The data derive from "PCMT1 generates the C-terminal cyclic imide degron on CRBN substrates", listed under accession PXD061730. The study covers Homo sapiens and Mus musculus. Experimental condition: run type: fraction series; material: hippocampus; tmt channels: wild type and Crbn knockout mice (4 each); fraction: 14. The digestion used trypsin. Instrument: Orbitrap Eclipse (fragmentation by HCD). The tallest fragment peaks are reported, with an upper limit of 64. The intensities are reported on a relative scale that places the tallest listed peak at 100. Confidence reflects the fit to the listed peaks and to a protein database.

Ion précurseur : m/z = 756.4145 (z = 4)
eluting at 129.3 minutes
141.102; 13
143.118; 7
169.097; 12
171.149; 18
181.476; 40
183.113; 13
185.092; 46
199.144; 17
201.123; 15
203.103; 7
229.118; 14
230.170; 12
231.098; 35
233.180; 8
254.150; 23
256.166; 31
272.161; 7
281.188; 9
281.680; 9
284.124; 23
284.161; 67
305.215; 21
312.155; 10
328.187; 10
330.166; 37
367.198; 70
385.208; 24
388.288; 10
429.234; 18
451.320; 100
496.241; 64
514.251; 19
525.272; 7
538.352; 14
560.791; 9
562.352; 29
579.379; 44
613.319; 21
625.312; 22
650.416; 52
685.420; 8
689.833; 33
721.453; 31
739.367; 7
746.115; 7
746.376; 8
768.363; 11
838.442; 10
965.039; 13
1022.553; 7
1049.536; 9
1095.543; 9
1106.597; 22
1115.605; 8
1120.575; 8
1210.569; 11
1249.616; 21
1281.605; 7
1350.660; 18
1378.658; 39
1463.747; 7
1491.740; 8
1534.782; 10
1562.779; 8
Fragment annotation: 451.32 (y_1); 579.38 (y_2); 650.42 (y_3); 721.45 (y_4); 965.04 (y_16(2+)); 1022.55 (y_17(2+)); 1106.60 (y_19(2+)); 185.09 (b_2); 284.16 (b_3); 385.21 (b_4); 514.25 (b_5); 613.32 (b_6); 838.44 (b_17(2+)); 562.35 (y_2-NH3); 281.68 (y_2-NH3(2+)); 367.20 (b_4-H2O); 496.24 (b_5-H2O); 256.17 (a_3); 141.10 (PA-CO internal); 169.10 (PA internal); 171.15 (VV-CO internal); 183.11 (VT-H2O internal); 199.14 (VV internal); 201.12 (VT internal); 203.10 (TE-CO internal); 229.12 (EV internal); 231.10 (TE internal); 254.15 (AVT-H2O internal); 272.16 (AVT internal); 284.12 (PAD internal); 312.16 (VTE-H2O internal); 328.19 (EVV internal); 330.17 (VTE internal); 429.23 (VTEV internal); 305.22 (cleaved tag)
First choice: (+42.01)-AAVTEVVVPADGAEARPLAAEELAAQK(+304.21)
Match confidence: 99%
Chemical formula: C126[13C]7H221N33[15N]2O44
Theoretical neutral mass: 3021.6307 Da
Mass error: -0.6 ppm
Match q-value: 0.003